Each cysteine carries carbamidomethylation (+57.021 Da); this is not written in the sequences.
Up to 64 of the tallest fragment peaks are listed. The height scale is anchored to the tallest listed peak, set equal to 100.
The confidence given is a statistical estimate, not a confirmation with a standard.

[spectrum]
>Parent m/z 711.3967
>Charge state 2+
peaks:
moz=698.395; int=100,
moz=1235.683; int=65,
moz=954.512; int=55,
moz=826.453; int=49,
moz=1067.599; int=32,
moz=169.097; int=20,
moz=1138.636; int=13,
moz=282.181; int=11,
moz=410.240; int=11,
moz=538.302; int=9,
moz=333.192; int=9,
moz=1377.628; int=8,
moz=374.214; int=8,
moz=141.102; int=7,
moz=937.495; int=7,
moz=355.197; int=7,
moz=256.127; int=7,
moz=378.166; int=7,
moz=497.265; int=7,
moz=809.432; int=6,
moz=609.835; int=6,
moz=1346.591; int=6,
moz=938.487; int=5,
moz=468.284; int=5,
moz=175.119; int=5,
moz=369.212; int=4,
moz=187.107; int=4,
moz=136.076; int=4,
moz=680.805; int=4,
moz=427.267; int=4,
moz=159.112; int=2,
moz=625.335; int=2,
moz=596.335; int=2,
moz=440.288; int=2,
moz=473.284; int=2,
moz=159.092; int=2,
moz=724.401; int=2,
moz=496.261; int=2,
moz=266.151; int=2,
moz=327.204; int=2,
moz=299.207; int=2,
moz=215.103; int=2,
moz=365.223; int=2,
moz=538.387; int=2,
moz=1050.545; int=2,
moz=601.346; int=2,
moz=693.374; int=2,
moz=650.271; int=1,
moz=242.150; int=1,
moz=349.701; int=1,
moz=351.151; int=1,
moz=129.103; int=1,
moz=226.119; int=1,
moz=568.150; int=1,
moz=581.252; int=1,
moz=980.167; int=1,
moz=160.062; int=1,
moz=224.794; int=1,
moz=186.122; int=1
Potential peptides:
#1 VSPALQQPQVAQR (prob. 99%)
Mods: none
Monoisotopic mass: 1420.7787 Da
Precursor error: +0.1 ppm
Intensity explained: 84%
Bonds covered: 10 of 12
Taxon: Trichoplusia ni
Precursor neutral mass: 1420.779 Da
Residues whose order the peaks leave open: V1-S2, A11-Q12
Marked peaks:
  159.112 a2
  169.097 b2-18
  175.119 y1
  187.107 b2
  226.119 int QP
  242.150 int LQ
  256.127 int SPA
  266.151 b3-18
  282.181 int PAL
  327.204 a4
  349.701 y6(2+)
  355.197 b4
  369.212 int SPAL
  374.214 y3
  410.240 int PALQ
  440.288 a5
  468.284 b5
  473.284 y4
  538.302 int PALQQ
  596.335 b6
  601.346 y5
  609.835 y11-17(2+)
  698.395 y6
  724.401 b7
  809.432 y7-17
  826.453 y7
  937.495 y8-17
  954.512 y8
  1067.599 y9
  1138.636 y10
  1235.683 y11

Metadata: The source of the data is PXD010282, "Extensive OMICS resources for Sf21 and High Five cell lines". Species listed for the study: Spodoptera frugiperda and Trichoplusia ni. Proteolysis was carried out with trypsin. The peak lists were processed by MaxQuant, which moves fragments of known charge to their 1+ m/z.